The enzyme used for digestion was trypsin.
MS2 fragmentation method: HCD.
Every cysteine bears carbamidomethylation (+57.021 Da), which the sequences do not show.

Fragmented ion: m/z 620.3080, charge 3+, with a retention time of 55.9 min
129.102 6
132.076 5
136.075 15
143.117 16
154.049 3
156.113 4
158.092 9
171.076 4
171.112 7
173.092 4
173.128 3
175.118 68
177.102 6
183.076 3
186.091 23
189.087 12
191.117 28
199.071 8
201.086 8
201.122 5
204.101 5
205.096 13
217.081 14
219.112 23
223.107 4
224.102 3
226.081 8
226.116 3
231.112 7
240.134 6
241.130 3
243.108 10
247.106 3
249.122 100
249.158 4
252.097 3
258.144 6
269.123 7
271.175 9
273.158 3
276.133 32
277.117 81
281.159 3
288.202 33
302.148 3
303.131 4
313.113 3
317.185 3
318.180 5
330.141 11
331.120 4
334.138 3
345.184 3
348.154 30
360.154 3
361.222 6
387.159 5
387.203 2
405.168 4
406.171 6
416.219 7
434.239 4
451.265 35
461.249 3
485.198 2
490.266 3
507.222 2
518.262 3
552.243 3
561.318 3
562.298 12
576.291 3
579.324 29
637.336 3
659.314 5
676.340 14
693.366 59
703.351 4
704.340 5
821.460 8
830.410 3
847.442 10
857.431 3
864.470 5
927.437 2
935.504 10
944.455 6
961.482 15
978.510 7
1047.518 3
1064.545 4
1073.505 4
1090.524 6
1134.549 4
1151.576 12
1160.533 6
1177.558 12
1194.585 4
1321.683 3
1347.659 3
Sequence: no confident match
Precursor neutral mass: 1857.902 Da